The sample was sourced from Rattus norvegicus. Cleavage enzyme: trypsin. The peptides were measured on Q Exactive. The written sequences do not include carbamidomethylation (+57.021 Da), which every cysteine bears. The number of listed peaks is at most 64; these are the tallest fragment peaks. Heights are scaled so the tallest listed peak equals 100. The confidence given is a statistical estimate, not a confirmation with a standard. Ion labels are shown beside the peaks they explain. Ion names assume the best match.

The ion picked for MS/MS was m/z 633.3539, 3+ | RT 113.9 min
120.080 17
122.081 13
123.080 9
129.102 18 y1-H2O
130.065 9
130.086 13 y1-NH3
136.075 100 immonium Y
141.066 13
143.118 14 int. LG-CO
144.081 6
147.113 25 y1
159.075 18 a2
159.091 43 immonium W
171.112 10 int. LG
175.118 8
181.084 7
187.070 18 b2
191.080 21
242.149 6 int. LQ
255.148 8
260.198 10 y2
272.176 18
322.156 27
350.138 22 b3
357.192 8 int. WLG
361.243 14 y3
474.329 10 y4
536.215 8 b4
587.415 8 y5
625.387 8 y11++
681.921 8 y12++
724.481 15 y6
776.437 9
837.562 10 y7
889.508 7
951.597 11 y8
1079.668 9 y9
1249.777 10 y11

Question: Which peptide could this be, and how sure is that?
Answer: GEYWLGLQNLHLLTLK
Conf.: almost certain, 99%

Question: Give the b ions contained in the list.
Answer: b2, b3 and b4.

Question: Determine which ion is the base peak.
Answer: m/z 136.075, ion immonium Y, the immonium ion of tyrosine.

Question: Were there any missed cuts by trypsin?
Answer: Missed cleavages: none.

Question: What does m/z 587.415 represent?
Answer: The ion y5 gives the peak at m/z 587.415; it corresponds to the last 5 residues (LLTLK), charge 1+.